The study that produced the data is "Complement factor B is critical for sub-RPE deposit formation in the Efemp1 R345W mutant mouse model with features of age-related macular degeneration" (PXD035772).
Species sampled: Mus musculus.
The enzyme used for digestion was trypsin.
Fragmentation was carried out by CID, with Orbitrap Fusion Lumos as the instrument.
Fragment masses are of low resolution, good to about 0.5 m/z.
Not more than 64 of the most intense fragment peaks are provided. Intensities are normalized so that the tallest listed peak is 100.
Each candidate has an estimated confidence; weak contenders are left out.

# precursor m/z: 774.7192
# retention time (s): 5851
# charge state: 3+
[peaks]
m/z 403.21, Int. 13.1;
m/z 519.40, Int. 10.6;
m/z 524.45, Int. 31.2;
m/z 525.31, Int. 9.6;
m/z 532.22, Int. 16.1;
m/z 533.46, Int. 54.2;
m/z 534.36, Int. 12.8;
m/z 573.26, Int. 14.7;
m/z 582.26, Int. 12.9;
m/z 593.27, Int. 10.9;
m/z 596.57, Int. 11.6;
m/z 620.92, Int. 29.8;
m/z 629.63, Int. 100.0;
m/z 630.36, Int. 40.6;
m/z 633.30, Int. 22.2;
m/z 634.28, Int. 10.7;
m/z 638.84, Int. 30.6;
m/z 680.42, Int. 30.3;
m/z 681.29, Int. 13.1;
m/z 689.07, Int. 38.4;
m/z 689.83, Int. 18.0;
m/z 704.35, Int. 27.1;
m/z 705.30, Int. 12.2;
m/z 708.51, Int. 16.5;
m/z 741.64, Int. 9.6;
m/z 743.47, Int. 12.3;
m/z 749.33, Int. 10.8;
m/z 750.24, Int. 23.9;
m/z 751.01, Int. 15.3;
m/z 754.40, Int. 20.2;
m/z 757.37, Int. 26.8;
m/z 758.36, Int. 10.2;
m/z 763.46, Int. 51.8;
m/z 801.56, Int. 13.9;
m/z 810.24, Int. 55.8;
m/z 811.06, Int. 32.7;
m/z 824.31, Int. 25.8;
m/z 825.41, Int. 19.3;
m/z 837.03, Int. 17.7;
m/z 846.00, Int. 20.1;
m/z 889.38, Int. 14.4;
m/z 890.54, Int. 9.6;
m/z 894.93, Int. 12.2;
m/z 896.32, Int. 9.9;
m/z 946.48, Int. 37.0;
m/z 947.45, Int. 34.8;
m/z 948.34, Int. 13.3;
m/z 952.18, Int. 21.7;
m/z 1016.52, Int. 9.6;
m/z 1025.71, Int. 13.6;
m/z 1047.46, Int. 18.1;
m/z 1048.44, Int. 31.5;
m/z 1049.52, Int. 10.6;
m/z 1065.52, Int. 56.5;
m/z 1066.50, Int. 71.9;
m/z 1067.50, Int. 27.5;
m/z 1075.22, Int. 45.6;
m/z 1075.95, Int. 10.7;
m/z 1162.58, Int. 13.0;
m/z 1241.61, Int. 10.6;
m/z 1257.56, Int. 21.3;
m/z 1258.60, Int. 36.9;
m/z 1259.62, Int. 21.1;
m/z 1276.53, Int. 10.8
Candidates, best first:
1) (+229.16)-AEYSSGPGSPLTGNAATEEVR 0.99
Theoretical neutral mass: 2321.1338 Da
Share of listed intensity explained: 42%
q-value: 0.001
Protein: Collagen alpha-1(XII) chain (Col12a1, Q60847)
Residues: 794-814
Protein's organism: Mus musculus
Specificity: one end was not made by the enzyme
Stretches of unproven order: A1-Y3, S5-G6, P7-S9, N14-A15, E19-R21
Labelled peaks:
| m/z | ion |
|---|---|
| 403.21 | y3 |
| 524.45 | y10(2+) |
| 532.22 | y4 |
| 582.26 | b10(2+) |
| 593.27 | b3 |
| 629.63 | y12(2+) |
| 633.30 | y5 |
| 634.28 | y5 13C |
| 680.42 | b4 |
| 681.29 | b4 13C |
| 689.07 | b12(2+) |
| 704.35 | y6 |
| 705.30 | y6 13C |
| 708.51 | b13-18(2+) |
| 749.33 | b5-18 |
| 757.37 | y7-18 |
| 810.24 | b15(2+) |
| 824.31 | b6 |
| 889.38 | y8 |
| 890.54 | y8 13C |
| 946.48 | y9 |
| 1047.46 | y10 or b9-18 |
| 1065.52 | b9 |
| 1162.58 | b10 |
| 1257.56 | y12 |